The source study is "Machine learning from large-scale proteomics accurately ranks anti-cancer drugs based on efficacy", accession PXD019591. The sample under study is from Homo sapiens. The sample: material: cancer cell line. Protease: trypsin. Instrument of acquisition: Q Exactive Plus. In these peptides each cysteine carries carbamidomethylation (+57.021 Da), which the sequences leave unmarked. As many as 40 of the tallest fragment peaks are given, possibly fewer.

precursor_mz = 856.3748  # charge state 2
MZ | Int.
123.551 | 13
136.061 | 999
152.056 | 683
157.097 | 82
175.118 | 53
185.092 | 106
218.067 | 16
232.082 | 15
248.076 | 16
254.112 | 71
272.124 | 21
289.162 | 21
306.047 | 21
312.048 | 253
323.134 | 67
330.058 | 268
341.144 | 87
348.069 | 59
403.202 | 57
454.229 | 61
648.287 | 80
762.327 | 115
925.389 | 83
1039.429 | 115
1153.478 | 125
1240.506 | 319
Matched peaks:
m/z 157.10: a2
m/z 175.12: y1
m/z 185.09: b2
m/z 254.11: b3-H2O
m/z 272.12: b3
m/z 289.16: y2
m/z 341.14: b4-H2O
m/z 403.20: y3
m/z 454.23: b5-H2O
m/z 648.29: y5
m/z 762.33: y6
m/z 925.39: y7
m/z 1039.43: y8
m/z 1153.48: y9
m/z 1240.51: y10
Best match: SPSSLSNNYNNMNNR (prob. 99%)
Modified residues: none
Formula: C67H106N24O27S
Theoretical neutral mass: 1710.7380 Da
Error: -1.7 ppm
Cleavages seen: 11 of 14
Source protein: Ubiquitin carboxyl-terminal hydrolase 15 (USP15, Q9Y4E8)
Protein positions: 242-256
Protein's organism: Homo sapiens
Cleavage: one end was not made by the enzyme
Order not shown by the fragments: S1-P2, S4-L5, N11-M12